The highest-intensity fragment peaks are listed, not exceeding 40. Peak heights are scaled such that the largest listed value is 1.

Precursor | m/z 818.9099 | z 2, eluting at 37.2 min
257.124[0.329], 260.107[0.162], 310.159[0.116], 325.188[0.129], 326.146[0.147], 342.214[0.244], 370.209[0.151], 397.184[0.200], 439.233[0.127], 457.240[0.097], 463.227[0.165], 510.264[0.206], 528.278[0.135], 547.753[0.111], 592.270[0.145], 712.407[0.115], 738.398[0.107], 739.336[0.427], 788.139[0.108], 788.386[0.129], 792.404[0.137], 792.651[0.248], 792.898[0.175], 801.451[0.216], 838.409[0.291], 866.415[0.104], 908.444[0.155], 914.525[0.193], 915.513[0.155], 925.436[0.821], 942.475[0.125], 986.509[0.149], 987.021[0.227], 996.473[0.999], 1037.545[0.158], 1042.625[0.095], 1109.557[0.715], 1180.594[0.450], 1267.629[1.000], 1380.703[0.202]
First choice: GAGALSALASVFESGSGR 90%
Intensity explained: 65% | Bond coverage: 10 of 17 | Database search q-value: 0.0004 | Precursor neutral mass: 1635.805 Da | Residues whose order the peaks leave open: G1-A4, S14-R18
Peak labels:
b4	257.12
a5	342.21
b5	370.21
b6-H2O	439.23
b6	457.24
y5	463.23
b7-H2O	510.26
b7	528.28
y6	592.27
y7	739.34
y8	838.41
y9	925.44
y10	996.47
y11	1109.56
y12	1180.59
y13	1267.63
y14	1380.70

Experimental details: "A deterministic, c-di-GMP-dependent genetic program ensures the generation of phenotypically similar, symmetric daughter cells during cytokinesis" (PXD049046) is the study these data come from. Sample organism: Myxococcus xanthus. Sample details: material: cells; treatment: biotin 100 µM and cephalexin 35 µg/ml; time: 4 h; medium: 1% CTT liquid medium; extract: streptavidin enrichment of biotinylated proteins, on-bead tryptic digest. Enzyme used for proteolysis: trypsin. Recorded with HCD fragmentation (instrument: Orbitrap Exploris 480).